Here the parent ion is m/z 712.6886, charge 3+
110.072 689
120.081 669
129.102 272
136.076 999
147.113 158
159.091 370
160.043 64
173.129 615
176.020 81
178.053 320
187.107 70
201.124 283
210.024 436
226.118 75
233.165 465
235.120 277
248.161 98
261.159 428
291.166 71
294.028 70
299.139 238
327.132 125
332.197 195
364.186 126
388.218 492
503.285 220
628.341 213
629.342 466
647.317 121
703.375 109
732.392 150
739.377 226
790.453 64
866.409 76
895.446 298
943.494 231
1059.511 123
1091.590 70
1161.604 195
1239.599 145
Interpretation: HPQGLPGHEGLFYDSLPSGK
Assignment confidence: highly likely
Monoisotopic mass: 2135.0436 Da; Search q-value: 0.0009; Residues whose order the peaks leave open: H1-P2, Q3-L16, S18-G19
Peak identities: 136.076 imm(Y) | 110.072 imm(H) | 120.081 imm(F) | 388.218 y4 | 235.120 b2 | 129.102 y1-18 | 147.113 y1 | 291.166 y3 | 187.107 y2-17

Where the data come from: For digestion, trypsin was used. The instrument in this experiment was Orbitrap Fusion. The software merged each recognised isotope cluster into one peak at charge 1.